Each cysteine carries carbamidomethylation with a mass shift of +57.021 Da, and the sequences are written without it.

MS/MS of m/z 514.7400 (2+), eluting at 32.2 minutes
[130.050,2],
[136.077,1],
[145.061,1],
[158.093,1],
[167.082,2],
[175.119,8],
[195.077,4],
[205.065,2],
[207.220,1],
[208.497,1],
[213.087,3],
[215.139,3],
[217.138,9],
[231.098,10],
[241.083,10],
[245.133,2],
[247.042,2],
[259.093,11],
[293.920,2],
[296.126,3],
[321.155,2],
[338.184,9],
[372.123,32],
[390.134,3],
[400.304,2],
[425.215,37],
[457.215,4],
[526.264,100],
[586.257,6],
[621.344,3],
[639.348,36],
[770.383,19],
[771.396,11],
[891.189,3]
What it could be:
#1 EEMLTSYR, secure
PTMs: none
Mass error: +1.0 ppm
Taxon: Homo sapiens
Precursor neutral mass: 1027.465 Da
Labelled peaks: 136.077 imm Y, 158.093 y1-NH3, 175.119 y1, 215.139 internal LT, 217.138 internal ML-CO, 231.098 a2, 241.083 b2-H2O, 245.133 internal ML, 259.093 b2, 321.155 y2-NH3, 338.184 y2, 372.123 b3-H2O, 390.134 b3, 425.215 y3, 526.264 y4, 586.257 b5-H2O, 621.344 y5-H2O, 639.348 y5, 770.383 y6

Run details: The biological material was derived from Homo sapiens. Precursor fragmentation: HCD.